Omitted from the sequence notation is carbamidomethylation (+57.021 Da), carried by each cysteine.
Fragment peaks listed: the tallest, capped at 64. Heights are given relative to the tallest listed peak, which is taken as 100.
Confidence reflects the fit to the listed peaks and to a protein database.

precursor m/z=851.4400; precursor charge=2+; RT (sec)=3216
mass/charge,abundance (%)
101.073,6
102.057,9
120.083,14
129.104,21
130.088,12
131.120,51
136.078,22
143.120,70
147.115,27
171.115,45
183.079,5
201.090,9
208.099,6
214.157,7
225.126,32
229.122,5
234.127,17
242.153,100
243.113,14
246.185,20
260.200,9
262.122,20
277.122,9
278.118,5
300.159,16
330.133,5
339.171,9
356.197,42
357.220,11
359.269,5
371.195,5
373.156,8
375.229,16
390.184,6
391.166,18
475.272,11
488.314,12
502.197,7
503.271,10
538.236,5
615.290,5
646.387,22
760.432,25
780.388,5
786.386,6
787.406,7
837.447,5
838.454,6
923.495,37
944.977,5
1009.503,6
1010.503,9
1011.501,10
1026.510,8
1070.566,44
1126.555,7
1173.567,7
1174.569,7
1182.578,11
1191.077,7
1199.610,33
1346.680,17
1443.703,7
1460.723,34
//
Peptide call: LQNFEFYNGTIEVK, probability 0.99
Mods: none | Chemical formula: C79H116N18O24 | Theoretical neutral mass: 1700.8410 Da | Intensity explained: 69% | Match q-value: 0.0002 | From protein: 3-keto-disaccharide hydrolase domain-containing protein (RAK27_09725, A0AAW9JTQ1) | Position in protein: 48-61 | Observed mass: 1700.865 Da | Stretches of unproven order: L1-Q2, G9-T10
Peak assignments: y1 (147.115) | y2 (246.185) | y3 (375.229) | y4 (488.314) | y6 (646.387) | y7 (760.432) | y8 (923.495) | y9 (1070.566) | y10 (1199.610) | y11 (1346.680) | y12 (1460.723) | b2 (242.153) | b3 (356.197) | b4 (503.271) | y1-H2O (129.104) | y1-NH3 (130.088) | y3-H2O (357.220) | y10-NH3 (1182.578) | y12-NH3 (1443.703) | y13-NH3++ (786.386) | b2-NH3 (225.126) | b3-NH3 (339.171) | b5-NH3 (615.290) | a2 (214.157) | a4 (475.272) | internal-EV (229.122) | internal-NF-CO (234.127) | internal-QN (243.113) | internal-NF (262.122) | internal-FE (277.122) | internal-YN (278.118) | internal-NFE-H2O (373.156) | internal-QNF (390.184) | internal-NFE (391.166) | internal-NFEF (538.236) | imm(Q) (101.073) | imm(E) (102.057) | imm(F) (120.083) | imm(Y) (136.078)

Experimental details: The proteins underwent trypsin digestion. Note that the data were acquired on Q Exactive HF-X with HCD fragmentation.